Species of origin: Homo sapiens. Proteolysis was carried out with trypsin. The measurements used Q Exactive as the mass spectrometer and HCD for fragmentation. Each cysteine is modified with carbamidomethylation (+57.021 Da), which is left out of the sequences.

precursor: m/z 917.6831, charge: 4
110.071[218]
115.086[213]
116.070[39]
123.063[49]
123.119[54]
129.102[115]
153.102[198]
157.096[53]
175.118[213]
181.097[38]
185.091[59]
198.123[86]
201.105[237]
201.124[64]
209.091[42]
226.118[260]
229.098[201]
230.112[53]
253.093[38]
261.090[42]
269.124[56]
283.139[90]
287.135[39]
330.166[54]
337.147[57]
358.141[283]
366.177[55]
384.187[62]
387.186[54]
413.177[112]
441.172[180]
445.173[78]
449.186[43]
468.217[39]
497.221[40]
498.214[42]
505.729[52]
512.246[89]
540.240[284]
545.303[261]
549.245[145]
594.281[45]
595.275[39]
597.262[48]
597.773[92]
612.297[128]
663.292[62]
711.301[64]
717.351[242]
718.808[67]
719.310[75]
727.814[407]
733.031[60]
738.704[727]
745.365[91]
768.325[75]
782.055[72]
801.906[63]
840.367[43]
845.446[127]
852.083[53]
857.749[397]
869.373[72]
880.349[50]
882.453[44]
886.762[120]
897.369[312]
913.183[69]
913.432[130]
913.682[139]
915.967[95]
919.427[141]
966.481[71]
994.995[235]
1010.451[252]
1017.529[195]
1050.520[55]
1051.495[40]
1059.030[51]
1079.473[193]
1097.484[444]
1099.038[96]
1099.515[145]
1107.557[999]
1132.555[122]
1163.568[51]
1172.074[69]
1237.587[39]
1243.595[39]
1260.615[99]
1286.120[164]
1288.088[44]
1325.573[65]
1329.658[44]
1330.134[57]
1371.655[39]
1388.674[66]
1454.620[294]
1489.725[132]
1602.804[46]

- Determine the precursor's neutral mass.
  It comes to 3666.703 Da, via (m/z − 1.00728) × 4.

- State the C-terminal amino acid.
  Residue: arginine (R).

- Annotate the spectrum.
  y1+ +R 175.118 | y4+ +QLE 545.303 | y6+ +GD 717.351 | y7+ +K 845.446 | y9+ +TA 1017.529 | y10+ +D 1132.555 | y11+ +Q 1260.615 | y12+ +Q 1388.674 | y13+ +T 1489.725 | y13++ 745.365 | y14+ +I 1602.804 | y14++ 801.906 | y16++ +LD 915.967 | y17++ +T 966.481 | y18++ +G 994.995 | y19++ +Q 1059.030 | y20++ +P 1107.557 | y20+++ 738.704 | y21++ +E 1172.074 | y22++ +M 1237.587 | y23++ +P 1286.120 | y23+++ 857.749 | y24+++ +S 886.762 | b4+ 441.172 | b5+ +V 540.240 | b6+ +G 597.262 | b7+ +N 711.301 | b8+ +G 768.325 | b9+ +E 897.369 | b9++ 449.186 | b10+ +I 1010.451 | b10++ 505.729 | b11+ +S 1097.484 | b11++ 549.245 | b12++ +P 597.773 | b13+ +M 1325.573 | b13++ 663.292 | b14+ +E 1454.620 | b14++ 727.814 | b16++ +PQ 840.367 | y2-NH3+ 287.135 | y11-NH3+ 1243.595 | y12-NH3+ 1371.655 | y19-NH3++ 1050.520 | y20-NH3++ 1099.038 | y21-NH3++ 1163.568 | b9-NH3+ 880.349 | b10-NH3++ 497.221 | b11-H2O+ 1079.473 | b14-H2O++ 718.808 | a4+ 413.177 | a5+ 512.246 | a9+ 869.373 | prec-H2O++++ 913.183 | prec-NH3++++ 913.432 | internal VG-CO 129.102 | internal VG 157.096 | internal SP 185.091 | internal PQ-CO 198.123 | internal PM-CO 201.105 | internal IS 201.124 | internal PQ 226.118 | internal PM 229.098 | internal TQ 230.112 | internal N[+0.9840]H 253.093 | internal ME 261.090 | internal PQG 283.139 | internal EIS 330.166 | internal PME 358.141 | internal PQGT 384.187 | internal GEIS 387.186 | internal SPME 445.173 | internal PQGTLD 612.297 | immonium H 110.071 | b14-H2O++ iso1 719.310 | prec-NH3++++ iso1 913.682

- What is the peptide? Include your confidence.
  1. TSN[+0.9840]HVGNGEISPMEPQGTLDITQQDTAKGDQLER - 95%

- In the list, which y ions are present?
  y1, y4, y6, y7, y9, y10, y11, y12, y13, y14, y16, y17, y18, y19, y20, y21, y22, y23 and y24.

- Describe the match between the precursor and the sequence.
  theoretical_mz=917.6840; error=-0.9 ppm.

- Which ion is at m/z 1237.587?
  The annotation at m/z 1237.587 is y22++, which stands for the last 22 residues (MEPQGTLDITQQDTAKGDQLER), charge 2+.

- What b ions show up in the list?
  b4, b5, b6, b7, b8, b9, b10, b11, b12, b13, b14 and b16.